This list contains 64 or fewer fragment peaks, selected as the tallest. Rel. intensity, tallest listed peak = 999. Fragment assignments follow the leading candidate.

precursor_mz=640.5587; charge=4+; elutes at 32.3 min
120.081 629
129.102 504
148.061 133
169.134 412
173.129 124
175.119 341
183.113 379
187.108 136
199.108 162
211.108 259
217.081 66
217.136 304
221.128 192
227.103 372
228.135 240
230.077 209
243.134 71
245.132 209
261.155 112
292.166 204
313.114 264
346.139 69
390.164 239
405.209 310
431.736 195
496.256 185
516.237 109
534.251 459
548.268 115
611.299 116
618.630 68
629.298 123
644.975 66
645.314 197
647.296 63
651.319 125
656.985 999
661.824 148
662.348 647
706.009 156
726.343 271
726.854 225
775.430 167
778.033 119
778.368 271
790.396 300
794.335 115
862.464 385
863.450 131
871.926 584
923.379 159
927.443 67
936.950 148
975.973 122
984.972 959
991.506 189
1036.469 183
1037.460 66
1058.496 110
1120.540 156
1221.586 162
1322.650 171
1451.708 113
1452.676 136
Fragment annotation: y1 at 175.119; y3 at 405.209; y4 at 534.251; y5 at 662.348; y6 at 775.430; y7 at 862.464; y7++ at 431.736; y8 at 991.506; y8++ at 496.256; y9 at 1120.540; y10 at 1221.586; y10++ at 611.299; y11 at 1322.650; y11++ at 661.824; y12++ at 726.343; y13++ at 790.396; y14++ at 871.926; y16++ at 984.972; y16+++ at 656.985; y17++ at 1058.496; y17+++ at 706.009; y19+++ at 778.033; b2 at 228.135; y4-H2O at 516.237; y5-NH3 at 645.314; y15-H2O++ at 927.443; y16-H2O++ at 975.973; b2-NH3 at 211.108; int. PE-CO at 199.108; int. DT at 217.081; int. PE at 227.103; int. ND at 230.077; int. YK at 292.166; int. PEY at 390.164; Imm-F at 120.081; y19+++ isotope at 778.368
Sequence: LNDTFPEYKETTEESIKETER (prob. 99%)
PTMs: none
Formula: C110H171N27O43
Monoisotopic mass: 2558.2024 Da
Explained intensity: 68%
Cleavages seen: 16 of 20
From protein: Guanine deaminase (GDA, Q9Y2T3)
Residues: 173-193
Organism: Homo sapiens
Precursor neutral mass: 2558.206 Da

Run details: The sample was prepared from Homo sapiens. The technique used to fragment the peptides was HCD.